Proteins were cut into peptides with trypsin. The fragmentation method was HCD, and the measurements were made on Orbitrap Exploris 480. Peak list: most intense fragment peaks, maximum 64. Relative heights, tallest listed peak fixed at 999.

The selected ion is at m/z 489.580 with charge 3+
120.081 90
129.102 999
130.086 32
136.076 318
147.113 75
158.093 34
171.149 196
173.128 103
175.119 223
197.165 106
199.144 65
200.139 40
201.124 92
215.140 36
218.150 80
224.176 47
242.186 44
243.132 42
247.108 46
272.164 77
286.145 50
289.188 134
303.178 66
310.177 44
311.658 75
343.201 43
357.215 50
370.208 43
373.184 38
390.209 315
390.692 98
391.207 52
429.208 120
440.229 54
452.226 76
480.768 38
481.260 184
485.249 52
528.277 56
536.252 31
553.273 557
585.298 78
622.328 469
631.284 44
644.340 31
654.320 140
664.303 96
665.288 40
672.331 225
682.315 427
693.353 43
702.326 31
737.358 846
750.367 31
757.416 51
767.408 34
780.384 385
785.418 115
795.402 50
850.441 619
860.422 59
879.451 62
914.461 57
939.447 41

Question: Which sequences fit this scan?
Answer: KGNEVGSLEYSQR
Estimated probability: 99%

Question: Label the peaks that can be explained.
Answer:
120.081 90 ?
129.102 999 ?
130.086 32 ?
136.076 318 imm Y
147.113 75 ?
158.093 34 y1-NH3
171.149 196 ?
173.128 103 ?
175.119 223 y1
197.165 106 ?
199.144 65 ?
200.139 40 ?
201.124 92 ?
215.140 36 ?
218.150 80 ?
224.176 47 ?
242.186 44 ?
243.132 42 ?
247.108 46 ?
272.164 77 ?
286.145 50 ?
289.188 134 ?
303.178 66 y2
310.177 44 ?
311.658 75 ?
343.201 43 ?
357.215 50 internal VGSL
370.208 43 ?
373.184 38 y3-NH3
390.209 315 y3
390.692 98 ?
391.207 52 ?
429.208 120 b4
440.229 54 ?
452.226 76 ?
480.768 38 ?
481.260 184 ?
485.249 52 ?
528.277 56 b5
536.252 31 y4-NH3
553.273 557 y4
585.298 78 b6
622.328 469 ?
631.284 44 ?
644.340 31 a7
654.320 140 b7-H2O
664.303 96 y5-H2O
665.288 40 y5-NH3
672.331 225 b7
682.315 427 y5
693.353 43 ?
702.326 31 ?
737.358 846 ?
750.367 31 ?
757.416 51 a8
767.408 34 b8-H2O
780.384 385 ?
785.418 115 b8
795.402 50 y6
850.441 619 ?
860.422 59 ?
879.451 62 ?
914.461 57 b9
939.447 41 y8

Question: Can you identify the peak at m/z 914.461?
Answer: The peak at m/z 914.461 is b9: the first 9 residues (KGNEVGSLE), charge 1+.

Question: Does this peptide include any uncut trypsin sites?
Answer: 1; cleavage was missed after K1.

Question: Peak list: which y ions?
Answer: y1, y2, y3, y4, y5, y6 and y8.